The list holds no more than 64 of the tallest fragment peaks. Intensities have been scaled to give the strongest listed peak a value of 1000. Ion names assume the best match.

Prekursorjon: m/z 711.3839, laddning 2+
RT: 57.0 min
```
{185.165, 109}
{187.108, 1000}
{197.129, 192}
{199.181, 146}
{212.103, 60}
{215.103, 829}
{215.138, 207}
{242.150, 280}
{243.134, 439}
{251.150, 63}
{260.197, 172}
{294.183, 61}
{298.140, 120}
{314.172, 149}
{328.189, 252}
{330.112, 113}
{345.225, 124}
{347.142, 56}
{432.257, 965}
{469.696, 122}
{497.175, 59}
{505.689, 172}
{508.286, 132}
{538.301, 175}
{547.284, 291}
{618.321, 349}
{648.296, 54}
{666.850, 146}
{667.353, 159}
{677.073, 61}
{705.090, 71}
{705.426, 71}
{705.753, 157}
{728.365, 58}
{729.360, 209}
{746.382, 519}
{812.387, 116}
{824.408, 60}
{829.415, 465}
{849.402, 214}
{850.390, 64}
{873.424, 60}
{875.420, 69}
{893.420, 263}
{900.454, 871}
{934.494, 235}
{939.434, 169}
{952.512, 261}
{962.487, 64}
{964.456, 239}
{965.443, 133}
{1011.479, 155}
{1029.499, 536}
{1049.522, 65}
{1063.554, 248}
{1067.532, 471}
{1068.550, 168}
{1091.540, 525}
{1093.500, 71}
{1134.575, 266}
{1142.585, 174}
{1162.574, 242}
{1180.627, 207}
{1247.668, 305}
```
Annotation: 260.197 [y2 +LK], 1067.532 [y10], 1180.627 [y11 +I], 242.150 [b3 +GAL], 849.402 [b9], 962.487 [b10 +I], 1091.540 [b11 +E], 1162.574 [b12 +A], 1049.522 [y10-18], 934.494 [a10], 1134.575 [a12]
Hits: {"GALIDSQAAIEALK plus a sodium ion in place of a proton (+21.982 Da), site not determined": "doubtful, 35%"}
Measured neutral mass: 1420.753 Da

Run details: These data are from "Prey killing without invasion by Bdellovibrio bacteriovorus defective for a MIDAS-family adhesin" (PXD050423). Recorded for this sample: organism: Escherichia coli prey with Bdellovibrio bacteriovorus predator; strain: B. bacteriovorus HD100 Δbd0875 on E. coli S17-1; material: empty bdelloplasts enriched by Percoll gradient; genotype: predator deletion of bd0875 (MIDAS adhesin). Digestion of the proteins employed trypsin. Mass spectrometer Q Exactive, fragmentation HCD.